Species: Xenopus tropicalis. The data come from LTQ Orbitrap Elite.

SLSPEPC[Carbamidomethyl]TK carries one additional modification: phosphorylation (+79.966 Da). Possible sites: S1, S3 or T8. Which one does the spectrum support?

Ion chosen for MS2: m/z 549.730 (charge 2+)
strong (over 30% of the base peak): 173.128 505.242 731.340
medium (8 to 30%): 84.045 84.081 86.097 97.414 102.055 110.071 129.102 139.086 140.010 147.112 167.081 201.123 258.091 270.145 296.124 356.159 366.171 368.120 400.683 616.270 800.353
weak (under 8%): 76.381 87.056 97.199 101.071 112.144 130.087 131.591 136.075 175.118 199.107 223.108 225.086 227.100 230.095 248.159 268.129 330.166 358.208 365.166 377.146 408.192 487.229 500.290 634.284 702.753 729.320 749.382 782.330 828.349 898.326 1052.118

The modification sits at S3, so the peptide is SLS[Phospho]PEPC[Carbamidomethyl]TK. Supporting ion data: b2 at 201.123 and y7 at 898.326. Fit: S3, not S1. y6^2+ at 366.171, y4 at 505.242 and y6 at 731.340 can be matched with the modification on S3, but not with it on T8.

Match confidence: confident
Interpreted peaks: y4 at 505.242 | a2 at 173.128 | y6 at 731.340 | b2 at 201.123 | y1-18 at 129.102 | imm. L/I at 86.097 | imm. K-17 at 84.081 | y7-98^2+ at 400.683 | b3-98 at 270.145 | y6^2+ at 366.171 | y5-18 at 616.270 | y7-98 at 800.353 | internal-PC[Carbamidomethyl] at 258.091 | b3 at 368.120 | y1 at 147.112 | imm. E-18 at 84.045 | imm. E at 102.055 | internal-PE at 227.100 | y1-17 at 130.087 | y5 at 634.284 | internal-PC[Carbamidomethyl]-28 at 230.095 | y2 at 248.159 | internal-PE-28 at 199.107 | y3 at 408.192 | y7 at 898.326 | y4-18 at 487.229